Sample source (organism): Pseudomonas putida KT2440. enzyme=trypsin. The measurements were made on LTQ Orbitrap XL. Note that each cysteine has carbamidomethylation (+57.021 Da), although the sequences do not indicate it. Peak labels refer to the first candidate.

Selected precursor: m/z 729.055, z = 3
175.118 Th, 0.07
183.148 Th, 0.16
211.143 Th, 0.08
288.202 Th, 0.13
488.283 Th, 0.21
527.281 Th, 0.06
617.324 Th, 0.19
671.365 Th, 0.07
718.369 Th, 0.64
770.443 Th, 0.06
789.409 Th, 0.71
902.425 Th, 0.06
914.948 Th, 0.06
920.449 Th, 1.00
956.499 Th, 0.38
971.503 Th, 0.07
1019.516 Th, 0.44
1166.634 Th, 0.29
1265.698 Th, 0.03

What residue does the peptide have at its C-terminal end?
The residue is arginine (R).

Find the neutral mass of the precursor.
That works out to 2184.143 Da: (m/z − 1.00728) × 3.

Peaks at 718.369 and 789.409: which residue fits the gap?
The interval measures 71.040 and matches alanine (A), residue mass 71.037.

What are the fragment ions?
{"175.118": "y_1", "288.202": "y_2", "488.283": "y_4", "617.324": "y_5", "718.369": "y_6", "789.409": "y_7", "920.449": "y_8", "1019.516": "y_9", "671.365": "b_6", "770.443": "b_7", "956.499": "b_9", "527.281": "b_10(2+)", "1166.634": "b_11", "1265.698": "b_12", "902.425": "y_8-18", "183.148": "internal-PL-28", "211.143": "internal-PL"}

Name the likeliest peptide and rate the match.
* ATKLEQVADPLVMATEAELR, probability 0.99

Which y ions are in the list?
y1, y2, y4, y5, y6, y7, y8 and y9.

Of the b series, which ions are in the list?
b6, b7, b9, b10, b11 and b12.

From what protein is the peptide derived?
Proline--tRNA ligase (proS, Q88NK2), residues 307 to 326.

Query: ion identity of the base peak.
m/z: 920.449 | Ion: y_8 | Description: the last 8 residues (MATEAELR), charge 1+